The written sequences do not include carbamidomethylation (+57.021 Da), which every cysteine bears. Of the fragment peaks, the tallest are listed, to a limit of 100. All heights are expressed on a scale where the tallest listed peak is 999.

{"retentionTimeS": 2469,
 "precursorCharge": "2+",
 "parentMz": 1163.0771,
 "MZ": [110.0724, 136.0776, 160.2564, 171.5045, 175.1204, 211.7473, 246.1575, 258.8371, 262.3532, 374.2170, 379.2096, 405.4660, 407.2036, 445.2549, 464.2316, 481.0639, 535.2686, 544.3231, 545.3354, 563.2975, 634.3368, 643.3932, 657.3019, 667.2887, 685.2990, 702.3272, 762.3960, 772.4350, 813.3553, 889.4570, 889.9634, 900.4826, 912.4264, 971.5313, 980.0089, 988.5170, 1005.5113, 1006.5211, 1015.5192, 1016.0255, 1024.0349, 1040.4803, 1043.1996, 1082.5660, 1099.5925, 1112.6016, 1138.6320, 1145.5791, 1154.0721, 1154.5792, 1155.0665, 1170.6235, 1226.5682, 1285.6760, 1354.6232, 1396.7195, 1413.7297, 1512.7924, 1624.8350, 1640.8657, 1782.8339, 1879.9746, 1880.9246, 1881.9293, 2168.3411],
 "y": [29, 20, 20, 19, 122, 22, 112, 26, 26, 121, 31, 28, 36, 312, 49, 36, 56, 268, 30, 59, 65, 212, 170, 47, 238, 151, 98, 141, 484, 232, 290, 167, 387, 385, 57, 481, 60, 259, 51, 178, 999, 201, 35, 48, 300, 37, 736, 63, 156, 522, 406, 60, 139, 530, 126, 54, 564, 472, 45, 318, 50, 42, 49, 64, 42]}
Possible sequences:
1. YDAPTHQVQWQAQEVVAQAR, almost certain
Modifications: none; Precursor error: +4.2 ppm; Cleavages seen: 16 of 19; Neutral mass: 2324.140 Da
Annotated peaks: y1 +R 175.1204; y2 +A 246.1575; y3 +Q 374.2170; y4 +A 445.2549; y5 +V 544.3231; y6 +V 643.3932; y7 +E 772.4350; y9 +AQ 971.5313; y10 +Q 1099.5925; y11 +W 1285.6760; y12 +Q 1413.7297; y13 +V 1512.7924; y14 +Q 1640.8657; y15^2 +H 889.4570; y17^2 +PT 988.5170; y18^2 +A 1024.0349; b6 685.2990; b7 +Q 813.3553; b8 +V 912.4264; b9 +Q 1040.4803; b10 +W 1226.5682; b11 +Q 1354.6232; y10-NH3 1082.5660; y11-H2O^2 634.3368; y12-NH3 1396.7195; y17-NH3^2 980.0089; y18-NH3^2 1015.5192; b6-H2O 667.2887; a6 657.3019; prec-H2O^2 1154.0721; int(APTH) 407.2036; int(PTHQ) 464.2316; int(PTHQV) 563.2975; imm H 110.0724; imm Y 136.0776; y15^2 isotope 889.9634

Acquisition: The sample was sourced from Homo sapiens. Dissociation method: HCD.